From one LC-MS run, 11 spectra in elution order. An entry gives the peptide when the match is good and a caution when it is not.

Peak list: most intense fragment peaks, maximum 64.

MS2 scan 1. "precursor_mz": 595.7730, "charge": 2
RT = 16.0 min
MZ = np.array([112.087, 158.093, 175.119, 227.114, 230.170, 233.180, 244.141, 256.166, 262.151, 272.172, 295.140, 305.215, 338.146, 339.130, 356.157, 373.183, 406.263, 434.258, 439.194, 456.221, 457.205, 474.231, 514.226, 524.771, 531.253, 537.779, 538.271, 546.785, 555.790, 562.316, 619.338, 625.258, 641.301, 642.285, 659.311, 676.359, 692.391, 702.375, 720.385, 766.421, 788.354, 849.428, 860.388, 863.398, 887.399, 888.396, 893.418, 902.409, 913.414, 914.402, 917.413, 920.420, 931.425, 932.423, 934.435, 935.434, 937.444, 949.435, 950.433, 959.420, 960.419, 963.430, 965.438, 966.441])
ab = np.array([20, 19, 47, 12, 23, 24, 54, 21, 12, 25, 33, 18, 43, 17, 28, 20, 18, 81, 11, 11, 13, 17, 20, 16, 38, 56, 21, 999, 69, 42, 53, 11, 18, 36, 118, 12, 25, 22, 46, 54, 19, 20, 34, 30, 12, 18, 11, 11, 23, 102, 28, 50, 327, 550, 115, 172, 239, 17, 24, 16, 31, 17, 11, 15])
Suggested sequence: (+304.21)-EQGTES(+79.97)R
Confidence: 99%
Competing matches: none found
Mods: a TMTpro tag on the N-terminus and phosphorylation on S6 | Molecular formula: C38[13C]7H77N12[15N]2O21P | Share of listed intensity explained: 40% | Bonds covered: 6 of 6 | Precursor neutral mass: 1189.531 Da | Order taken from the database: none
Identified fragments:
- 175.119: y1
- 434.258: b1
- 562.316: b2
- 619.338: b3
- 720.385: b4
- 849.428: b5
- 158.093: y1-17
- 244.141: y2-98
- 373.183: y3-98
- 474.231: y4-98
- 531.253: y5-98
- 659.311: y6-98
- 702.375: b4-18
- 406.263: a1
- 692.391: a4
- 546.785: parent-98^2+
- 112.087: imm(R-17)
- 305.215: cleaved tag

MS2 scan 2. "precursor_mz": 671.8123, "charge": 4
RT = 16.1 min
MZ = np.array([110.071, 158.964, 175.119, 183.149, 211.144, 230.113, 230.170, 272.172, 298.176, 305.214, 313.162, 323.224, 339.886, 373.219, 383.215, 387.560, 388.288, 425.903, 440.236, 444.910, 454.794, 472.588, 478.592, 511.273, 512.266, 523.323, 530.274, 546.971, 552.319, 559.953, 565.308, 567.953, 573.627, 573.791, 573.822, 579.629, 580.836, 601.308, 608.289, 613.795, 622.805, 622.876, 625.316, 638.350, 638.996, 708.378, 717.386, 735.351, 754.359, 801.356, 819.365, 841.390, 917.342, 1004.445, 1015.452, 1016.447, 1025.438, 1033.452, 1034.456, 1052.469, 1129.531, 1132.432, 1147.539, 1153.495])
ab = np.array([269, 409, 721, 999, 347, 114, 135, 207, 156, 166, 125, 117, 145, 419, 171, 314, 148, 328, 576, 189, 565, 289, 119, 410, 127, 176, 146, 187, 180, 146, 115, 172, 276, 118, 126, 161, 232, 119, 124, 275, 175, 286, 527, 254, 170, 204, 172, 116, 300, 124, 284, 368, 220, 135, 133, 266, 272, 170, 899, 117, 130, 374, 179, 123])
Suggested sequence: (+304.21)-GNK(+304.21)HDDGTQS(+79.97)DSENAGAHR
Confidence: 85%
Competing matches: (+304.21)-GNK(+304.21)HDDGT(+79.97)QSDSENAGAHR (10%)
Mods: a TMTpro tag on the N-terminus, a TMTpro tag on K3 and phosphorylation on S10 | Molecular formula: C92[13C]14H169N32[15N]4O43P | Share of listed intensity explained: 42% | Bonds covered: 13 of 18 | Precursor neutral mass: 2683.220 Da | Order taken from the database: G1-K3, Q9-D11, A17-H18
Identified fragments (best match):
- 175.119: y1
- 383.215: y3
- 440.236: y4
- 511.273: y5
- 625.316: y6
- 313.162: y6^2+
- 754.359: y7
- 841.390: y8
- 454.794: b3^2+
- 523.323: b4^2+
- 580.836: b5^2+
- 387.560: b5^3+
- 638.350: b6^2+
- 425.903: b6^3+
- 444.910: b7^3+
- 717.386: b8^2+
- 478.592: b8^3+
- 608.289: y6-17
- 1025.438: y10-98
- 1153.495: y11-98
- 708.378: b8-18^2+
- 230.113: int(TQ)
- 110.071: imm(H)
- 305.214: cleaved tag

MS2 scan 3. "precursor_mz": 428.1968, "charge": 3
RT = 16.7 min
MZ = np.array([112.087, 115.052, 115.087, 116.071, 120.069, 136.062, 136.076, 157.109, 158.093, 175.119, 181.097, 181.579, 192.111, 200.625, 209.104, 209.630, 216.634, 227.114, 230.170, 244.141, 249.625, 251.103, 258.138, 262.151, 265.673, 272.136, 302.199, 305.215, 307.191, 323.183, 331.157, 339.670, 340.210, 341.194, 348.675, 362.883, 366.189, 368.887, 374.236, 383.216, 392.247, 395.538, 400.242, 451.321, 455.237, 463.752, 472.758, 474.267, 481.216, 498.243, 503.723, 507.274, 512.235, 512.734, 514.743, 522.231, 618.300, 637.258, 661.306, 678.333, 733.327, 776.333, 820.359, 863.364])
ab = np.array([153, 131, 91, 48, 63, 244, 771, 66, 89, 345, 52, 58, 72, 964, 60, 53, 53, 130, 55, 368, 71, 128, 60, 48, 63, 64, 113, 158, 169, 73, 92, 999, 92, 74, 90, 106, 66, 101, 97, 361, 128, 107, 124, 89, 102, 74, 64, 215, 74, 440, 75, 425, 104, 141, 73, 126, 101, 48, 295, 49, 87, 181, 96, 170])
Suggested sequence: (+304.21)-SDYDRS(+79.97)R
Confidence: 98%
Competing matches: none found
Mods: a TMTpro tag on the N-terminus and phosphorylation on S6 | Molecular formula: C43[13C]7H81N14[15N]2O21P | Share of listed intensity explained: 47% | Bonds covered: 3 of 6 | Precursor neutral mass: 1281.569 Da | Order taken from the database: Y3-S6
Identified fragments:
- 175.119: y1
- 392.247: b1
- 507.274: b2
- 157.109: y1-18
- 158.093: y1-17
- 244.141: y2-98
- 400.242: y3-98
- 200.625: y3-98^2+
- 258.138: y4-98^2+
- 678.333: y5-98
- 339.670: y5-98^2+
- 395.538: parent-98^3+
- 272.136: int(DR)
- 112.087: imm(R-17)
- 136.076: imm(Y)
- 305.215: cleaved tag

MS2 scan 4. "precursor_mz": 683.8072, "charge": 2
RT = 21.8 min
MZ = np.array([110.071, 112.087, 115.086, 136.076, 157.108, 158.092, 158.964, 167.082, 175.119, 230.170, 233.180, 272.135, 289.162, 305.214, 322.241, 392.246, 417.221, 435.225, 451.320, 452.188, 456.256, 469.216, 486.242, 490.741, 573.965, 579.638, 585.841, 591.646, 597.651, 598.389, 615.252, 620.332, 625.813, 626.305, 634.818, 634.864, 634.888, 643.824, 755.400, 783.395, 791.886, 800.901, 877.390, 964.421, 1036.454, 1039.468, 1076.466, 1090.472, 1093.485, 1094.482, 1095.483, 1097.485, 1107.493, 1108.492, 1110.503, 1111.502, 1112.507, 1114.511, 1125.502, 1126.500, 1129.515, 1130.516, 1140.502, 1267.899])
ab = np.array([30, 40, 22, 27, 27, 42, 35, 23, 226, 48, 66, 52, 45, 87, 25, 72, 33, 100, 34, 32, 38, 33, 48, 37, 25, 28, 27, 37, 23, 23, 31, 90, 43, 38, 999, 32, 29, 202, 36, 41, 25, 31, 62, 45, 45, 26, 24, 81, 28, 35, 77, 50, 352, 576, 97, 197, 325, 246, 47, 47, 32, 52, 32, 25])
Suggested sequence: (+304.21)-SGGGGYS(+79.97)QNR
Confidence: 99%
Competing matches: none found
Mods: a TMTpro tag on the N-terminus and phosphorylation on S7 | Molecular formula: C46[13C]7H85N16[15N]2O22P | Share of listed intensity explained: 35% | Bonds covered: 6 of 9 | Precursor neutral mass: 1365.600 Da | Order taken from the database: none
Identified fragments:
- 175.119: y1
- 289.162: y2
- 417.221: y3
- 392.246: b1
- 620.332: b5
- 783.395: b6
- 157.108: y1-18
- 158.092: y1-17
- 272.135: y2-17
- 486.242: y4-98
- 877.390: y9-98
- 755.400: a6
- 634.818: parent-98^2+
- 112.087: imm(R-17)
- 136.076: imm(Y)
- 305.214: cleaved tag

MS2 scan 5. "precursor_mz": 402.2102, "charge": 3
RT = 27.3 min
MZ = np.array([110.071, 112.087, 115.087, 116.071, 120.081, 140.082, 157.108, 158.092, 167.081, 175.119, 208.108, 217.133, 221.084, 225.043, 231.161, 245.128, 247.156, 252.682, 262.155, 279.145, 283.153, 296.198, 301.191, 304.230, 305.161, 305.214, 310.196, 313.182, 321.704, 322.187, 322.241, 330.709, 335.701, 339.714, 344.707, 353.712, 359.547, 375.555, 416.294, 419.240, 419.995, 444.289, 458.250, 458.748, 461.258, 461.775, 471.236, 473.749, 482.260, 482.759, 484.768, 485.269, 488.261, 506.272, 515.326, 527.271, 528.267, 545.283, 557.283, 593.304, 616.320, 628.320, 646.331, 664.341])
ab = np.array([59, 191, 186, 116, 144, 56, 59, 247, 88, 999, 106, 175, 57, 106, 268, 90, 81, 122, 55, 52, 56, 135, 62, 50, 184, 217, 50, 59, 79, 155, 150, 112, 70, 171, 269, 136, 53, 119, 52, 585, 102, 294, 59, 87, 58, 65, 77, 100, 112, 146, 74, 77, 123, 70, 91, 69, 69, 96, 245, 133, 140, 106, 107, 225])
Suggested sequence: (+304.21)-RASS(+79.97)PFR
Confidence: 55%
Competing matches: (+304.21)-RAS(+79.97)SPFR (45%)
Precursor neutral mass: 1203.609 Da
Identified fragments (best match):
- 175.119: y1
- 322.187: y2
- 419.240: y3
- 231.161: b1^2+
- 310.196: b3^2+
- 157.108: y1-18
- 158.092: y1-17
- 305.161: y2-17
- 488.261: y4-98
- 646.331: y6-98
- 515.326: b2-17
- 301.191: b3-18^2+
- 344.707: b4-98^2+
- 112.087: imm(R-17)
- 120.081: imm(F)
- 305.214: cleaved tag

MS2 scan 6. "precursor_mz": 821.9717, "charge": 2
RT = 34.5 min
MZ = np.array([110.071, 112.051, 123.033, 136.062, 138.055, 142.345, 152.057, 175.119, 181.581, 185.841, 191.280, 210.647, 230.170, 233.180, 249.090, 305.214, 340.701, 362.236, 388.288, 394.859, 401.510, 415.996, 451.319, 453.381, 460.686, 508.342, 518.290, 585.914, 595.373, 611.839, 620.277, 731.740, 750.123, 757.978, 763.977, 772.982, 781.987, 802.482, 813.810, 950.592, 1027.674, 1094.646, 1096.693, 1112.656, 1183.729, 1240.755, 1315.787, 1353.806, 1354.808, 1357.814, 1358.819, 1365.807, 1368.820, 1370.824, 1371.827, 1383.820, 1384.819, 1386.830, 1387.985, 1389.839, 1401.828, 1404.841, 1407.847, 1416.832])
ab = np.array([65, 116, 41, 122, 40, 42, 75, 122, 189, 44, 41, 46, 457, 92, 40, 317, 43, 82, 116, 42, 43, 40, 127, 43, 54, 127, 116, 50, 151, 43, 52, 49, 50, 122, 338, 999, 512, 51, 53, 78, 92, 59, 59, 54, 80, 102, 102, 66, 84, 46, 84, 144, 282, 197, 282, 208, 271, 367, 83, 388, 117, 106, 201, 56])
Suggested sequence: (+304.21)-GSS(+79.97)K(+304.21)SGK(+304.21)
Confidence: 85%
Competing matches: (+304.21)-GS(+79.97)SK(+304.21)SGK(+304.21) (15%)
Mods: a TMTpro tag on the N-terminus, phosphorylation on S3, a TMTpro tag on K4 and a TMTpro tag on K7 | Molecular formula: C49[13C]21H123N12[15N]6O23P | Share of listed intensity explained: 26% | Bonds covered: 5 of 6 | Precursor neutral mass: 1641.929 Da | Order taken from the database: S2-S3
Identified fragments (best match):
- 451.319: y1
- 508.342: y2
- 595.373: y3
- 1027.674: y4
- 362.236: b1
- 1096.693: y5-98
- 1183.729: y6-98
- 518.290: b3-98
- 950.592: b4-98
- 1094.646: b6-98
- 772.982: parent-98^2+
- 305.214: cleaved tag

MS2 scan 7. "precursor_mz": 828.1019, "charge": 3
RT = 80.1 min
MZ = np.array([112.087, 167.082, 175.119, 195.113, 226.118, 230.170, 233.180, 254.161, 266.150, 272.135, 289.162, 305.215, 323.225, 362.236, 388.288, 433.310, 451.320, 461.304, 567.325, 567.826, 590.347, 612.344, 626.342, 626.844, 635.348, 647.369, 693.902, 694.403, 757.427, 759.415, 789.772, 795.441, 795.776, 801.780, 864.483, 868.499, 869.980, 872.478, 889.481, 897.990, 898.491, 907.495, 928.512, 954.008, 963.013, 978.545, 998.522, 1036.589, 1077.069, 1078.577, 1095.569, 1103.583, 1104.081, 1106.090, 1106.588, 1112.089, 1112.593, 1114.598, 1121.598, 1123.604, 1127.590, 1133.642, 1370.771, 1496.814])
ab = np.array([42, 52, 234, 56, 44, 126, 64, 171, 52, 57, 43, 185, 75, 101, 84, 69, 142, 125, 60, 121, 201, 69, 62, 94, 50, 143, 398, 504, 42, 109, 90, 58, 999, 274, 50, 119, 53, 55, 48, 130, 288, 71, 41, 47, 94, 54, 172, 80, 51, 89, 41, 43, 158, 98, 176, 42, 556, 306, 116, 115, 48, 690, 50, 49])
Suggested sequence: (+304.21)-GVEGPQGS(+79.97)PRPPAPIQQLNR
Confidence: 99%
Competing matches: none found
Mods: a TMTpro tag on the N-terminus and phosphorylation on S8 | Molecular formula: C98[13C]7H174N31[15N]2O34P | Share of listed intensity explained: 42% | Bonds covered: 11 of 19 | Precursor neutral mass: 2481.284 Da | Order taken from the database: P5-Q6, G7-S8, P9-R10, P12-A13, P14-L18
Identified fragments:
- 175.119: y1
- 289.162: y2
- 868.499: y7
- 1036.589: y9
- 1133.642: y10
- 567.325: y10^2+
- 693.902: y12^2+
- 362.236: b1
- 461.304: b2
- 590.347: b3
- 647.369: b4
- 872.478: b6
- 272.135: y2-17
- 897.990: y17-98^2+
- 998.522: b8-98
- 1095.569: b9-98
- 626.342: b10-98^2+
- 433.310: a2
- 795.441: parent-98^3+
- 266.150: int(PPA)
- 635.348: int(PAPIQQ)
- 112.087: imm(R-17)
- 305.215: cleaved tag
- 626.844: b10-98^2+ M+1
- 694.403: y12^2+ M+1

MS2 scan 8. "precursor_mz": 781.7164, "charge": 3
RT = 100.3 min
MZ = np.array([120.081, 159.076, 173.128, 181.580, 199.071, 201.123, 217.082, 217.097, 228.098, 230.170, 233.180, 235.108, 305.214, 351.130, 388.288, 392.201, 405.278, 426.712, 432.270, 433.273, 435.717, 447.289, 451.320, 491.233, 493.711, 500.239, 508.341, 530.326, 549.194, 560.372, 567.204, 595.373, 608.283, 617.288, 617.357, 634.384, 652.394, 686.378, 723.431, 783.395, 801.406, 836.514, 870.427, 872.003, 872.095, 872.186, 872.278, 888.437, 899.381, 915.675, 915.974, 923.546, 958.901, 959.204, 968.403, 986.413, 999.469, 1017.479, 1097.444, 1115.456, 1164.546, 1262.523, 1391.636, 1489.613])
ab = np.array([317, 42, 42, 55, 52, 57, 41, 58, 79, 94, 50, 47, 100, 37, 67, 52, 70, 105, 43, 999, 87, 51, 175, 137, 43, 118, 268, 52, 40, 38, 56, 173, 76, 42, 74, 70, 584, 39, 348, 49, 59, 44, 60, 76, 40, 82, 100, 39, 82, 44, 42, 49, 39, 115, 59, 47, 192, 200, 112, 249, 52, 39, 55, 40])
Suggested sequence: (+304.21)-QPSS(+79.97)DSEFSASLAGSGK(+304.21)
Confidence: 95%
Competing matches: none found
Mods: a TMTpro tag on the N-terminus, phosphorylation on S4 and a TMTpro tag on K17 | Molecular formula: C84[13C]14H158N21[15N]4O38P | Share of listed intensity explained: 68% | Bonds covered: 14 of 16 | Precursor neutral mass: 2342.127 Da | Order taken from the database: S4-D5, S9-A10
Identified fragments:
- 451.320: y1
- 508.341: y2
- 595.373: y3
- 652.394: y4
- 723.431: y5
- 836.514: y6
- 923.546: y7
- 433.273: b1
- 530.326: b2
- 617.357: b3
- 899.381: b5
- 986.413: b6
- 1115.456: b7
- 1262.523: b8
- 634.384: y4-18
- 686.378: b4-98
- 801.406: b5-98
- 888.437: b6-98
- 968.403: b6-18
- 1017.479: b7-98
- 1097.444: b7-18
- 1164.546: b8-98
- 1489.613: b11-18
- 405.278: a1
- 159.076: int(SA)
- 173.128: int(SL-28)
- 199.071: int(SE-18)
- 201.123: int(SL)
- 217.082: int(SE)
- 217.097: int(FS-18)
- 235.108: int(FS)
- 120.081: imm(F)
- 305.214: cleaved tag

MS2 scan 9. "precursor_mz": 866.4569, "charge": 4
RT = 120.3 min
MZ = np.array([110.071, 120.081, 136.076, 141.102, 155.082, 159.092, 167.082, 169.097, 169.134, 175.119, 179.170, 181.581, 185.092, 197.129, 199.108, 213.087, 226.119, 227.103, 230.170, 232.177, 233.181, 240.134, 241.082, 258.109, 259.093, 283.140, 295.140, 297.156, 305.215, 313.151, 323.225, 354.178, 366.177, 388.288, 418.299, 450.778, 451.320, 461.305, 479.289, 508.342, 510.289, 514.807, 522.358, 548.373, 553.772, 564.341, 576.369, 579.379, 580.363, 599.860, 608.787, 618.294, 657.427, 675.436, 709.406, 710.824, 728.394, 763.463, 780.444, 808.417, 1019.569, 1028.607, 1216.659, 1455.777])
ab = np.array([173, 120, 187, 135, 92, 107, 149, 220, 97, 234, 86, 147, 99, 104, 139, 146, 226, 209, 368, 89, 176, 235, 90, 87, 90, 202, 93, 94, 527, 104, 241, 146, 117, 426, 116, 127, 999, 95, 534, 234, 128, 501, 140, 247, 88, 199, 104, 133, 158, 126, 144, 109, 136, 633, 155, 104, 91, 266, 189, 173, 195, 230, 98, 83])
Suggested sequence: (+304.21)-LASVPAGGAVAVSAAPGSAAPAAGS(+79.97)APAAAEEK(+304.21)
Confidence: 85%
Competing matches: none found
Mods: a TMTpro tag on the N-terminus, phosphorylation on S25 and a TMTpro tag on K33 | Molecular formula: C135[13C]14H247N36[15N]4O51P | Share of listed intensity explained: 41% | Bonds covered: 9 of 32 | Precursor neutral mass: 3461.798 Da | Order taken from the database: A2-S3, P5-A9, V10-A26, P27-A29
Identified fragments:
- 451.320: y1
- 580.363: y2
- 709.406: y3
- 780.444: y4
- 1019.569: y7
- 510.289: y7^2+
- 418.299: b1
- 576.369: b3
- 675.436: b4
- 1028.607: b9
- 1216.659: y10-98
- 1455.777: y13-98
- 728.394: y13-98^2+
- 657.427: b4-18
- 548.373: a3
- 226.119: int(PAG)
- 240.134: int(AAP)
- 283.140: int(PAGG)
- 297.156: int(AAPG)
- 313.151: int(APGS)
- 354.178: int(PAGGA)
- 305.215: cleaved tag

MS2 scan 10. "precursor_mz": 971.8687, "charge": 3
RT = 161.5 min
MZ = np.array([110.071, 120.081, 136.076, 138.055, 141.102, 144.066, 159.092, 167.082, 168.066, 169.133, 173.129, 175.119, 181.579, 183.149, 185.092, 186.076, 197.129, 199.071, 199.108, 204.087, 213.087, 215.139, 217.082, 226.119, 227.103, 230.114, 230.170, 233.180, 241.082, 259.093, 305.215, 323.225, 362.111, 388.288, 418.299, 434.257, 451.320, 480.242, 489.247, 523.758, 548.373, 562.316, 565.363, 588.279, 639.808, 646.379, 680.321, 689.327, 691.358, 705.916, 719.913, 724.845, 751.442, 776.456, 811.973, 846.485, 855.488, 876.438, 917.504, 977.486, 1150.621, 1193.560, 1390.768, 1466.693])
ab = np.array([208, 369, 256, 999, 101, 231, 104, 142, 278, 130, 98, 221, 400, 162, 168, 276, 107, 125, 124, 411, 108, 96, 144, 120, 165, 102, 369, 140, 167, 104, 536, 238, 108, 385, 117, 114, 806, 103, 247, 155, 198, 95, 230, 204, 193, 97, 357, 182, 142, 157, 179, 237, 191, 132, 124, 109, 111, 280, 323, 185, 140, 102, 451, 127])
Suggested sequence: (+304.21)-S(+79.97)LK(+304.21)EENFIASIELWNK(+304.21)
Confidence: 98%
Competing matches: none found
Mods: a TMTpro tag on the N-terminus, phosphorylation on S1, a TMTpro tag on K3 and a TMTpro tag on K16 | Molecular formula: C112[13C]21H213N24[15N]6O39P | Share of listed intensity explained: 21% | Bonds covered: 3 of 15 | Precursor neutral mass: 2912.584 Da | Order taken from the database: S1-L13
Identified fragments:
- 451.320: y1
- 565.363: y2
- 751.442: y3
- 646.379: b6-98^2+
- 719.913: b7-98^2+
- 776.456: b8-98^2+
- 811.973: b9-98^2+
- 855.488: b10-98^2+
- 120.081: imm(F)
- 159.092: imm(W)
- 305.215: cleaved tag

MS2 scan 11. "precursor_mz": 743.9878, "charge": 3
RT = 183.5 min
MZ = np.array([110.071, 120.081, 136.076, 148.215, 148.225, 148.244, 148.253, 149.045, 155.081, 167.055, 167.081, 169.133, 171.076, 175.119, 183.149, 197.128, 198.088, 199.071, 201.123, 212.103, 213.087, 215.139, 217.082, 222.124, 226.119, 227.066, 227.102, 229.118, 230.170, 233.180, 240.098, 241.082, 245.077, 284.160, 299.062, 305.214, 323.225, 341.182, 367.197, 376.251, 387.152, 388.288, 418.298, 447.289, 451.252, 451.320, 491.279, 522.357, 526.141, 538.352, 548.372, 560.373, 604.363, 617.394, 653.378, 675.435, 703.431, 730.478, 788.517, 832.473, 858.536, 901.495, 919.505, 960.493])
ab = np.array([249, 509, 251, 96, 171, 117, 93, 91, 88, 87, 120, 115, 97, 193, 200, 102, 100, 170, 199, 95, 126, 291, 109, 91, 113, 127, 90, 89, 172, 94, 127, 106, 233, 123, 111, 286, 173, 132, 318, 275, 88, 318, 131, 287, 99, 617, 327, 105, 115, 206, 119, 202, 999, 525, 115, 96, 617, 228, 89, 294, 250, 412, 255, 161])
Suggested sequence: (+304.21)-ADLVES(+79.97)LC(+57.02)SESTATS(+79.97)PV
Confidence: 25%
Competing matches: (+304.21)-ADLVESLC(+57.02)S(+79.97)ESTATS(+79.97)PV (25%); (+304.21)-ADLVESLC(+57.02)SES(+79.97)TATS(+79.97)PV (15%); (+304.21)-ADLVESLC(+57.02)SEST(+79.97)ATS(+79.97)PV (10%)
Precursor neutral mass: 2228.942 Da
Identified fragments (best match):
- 215.139: y2
- 376.251: b1
- 491.279: b2
- 604.363: b3
- 703.431: b4
- 832.473: b5
- 197.128: y2-18
- 284.160: y3-98
- 901.495: b6-98
- 675.435: a4
- 305.214: cleaved tag

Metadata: Source organism: Homo sapiens. Sample conditions: material: cortical organoids. The sample was digested using trypsin. Fragmentation was carried out by HCD, with Orbitrap Fusion Lumos as the instrument.